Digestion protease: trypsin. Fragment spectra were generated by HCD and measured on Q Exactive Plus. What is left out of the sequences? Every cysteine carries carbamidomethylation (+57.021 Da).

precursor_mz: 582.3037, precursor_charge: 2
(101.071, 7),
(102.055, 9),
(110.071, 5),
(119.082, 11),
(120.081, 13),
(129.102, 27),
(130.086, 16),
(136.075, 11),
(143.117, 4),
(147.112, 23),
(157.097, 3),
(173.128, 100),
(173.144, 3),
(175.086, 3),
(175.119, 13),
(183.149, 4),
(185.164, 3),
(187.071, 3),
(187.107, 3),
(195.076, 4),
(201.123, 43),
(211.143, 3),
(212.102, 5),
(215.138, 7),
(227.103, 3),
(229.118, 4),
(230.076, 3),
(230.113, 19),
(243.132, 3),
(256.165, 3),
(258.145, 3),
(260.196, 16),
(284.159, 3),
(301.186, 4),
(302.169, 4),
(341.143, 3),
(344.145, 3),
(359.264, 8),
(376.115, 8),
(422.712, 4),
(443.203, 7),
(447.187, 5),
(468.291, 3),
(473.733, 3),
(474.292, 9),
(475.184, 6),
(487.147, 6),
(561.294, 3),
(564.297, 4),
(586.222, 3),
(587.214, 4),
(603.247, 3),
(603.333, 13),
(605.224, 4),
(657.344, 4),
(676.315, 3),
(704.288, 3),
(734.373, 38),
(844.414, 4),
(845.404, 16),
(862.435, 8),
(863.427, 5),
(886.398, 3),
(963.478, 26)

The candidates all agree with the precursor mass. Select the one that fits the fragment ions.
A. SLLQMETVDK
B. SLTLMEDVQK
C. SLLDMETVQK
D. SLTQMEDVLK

Final answer: D, SLTQMEDVLK.

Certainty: very strong, 99%
Peak identities: y1 = 147.112, y2 = 260.196, y3 = 359.264, y4 = 474.292, y5 = 603.333, y6 = 734.373, y7 = 862.435, y8 = 963.478, b2 = 201.123, b3 = 302.169, y1-H2O = 129.102, y1-NH3 = 130.086, y7-H2O = 844.414, y7-NH3 = 845.404, y7-H2O^2 = 422.712, y8-NH3^2 = 473.733, b3-H2O = 284.159, b8-H2O = 886.398, a2 = 173.128, int(TQ-H2O) = 212.102, int(LT) = 215.138, int(TQ) = 230.113, int(EDV) = 344.145, int(MED) = 376.115, int(MEDV) = 475.184, Q immonium = 101.071, E immonium = 102.055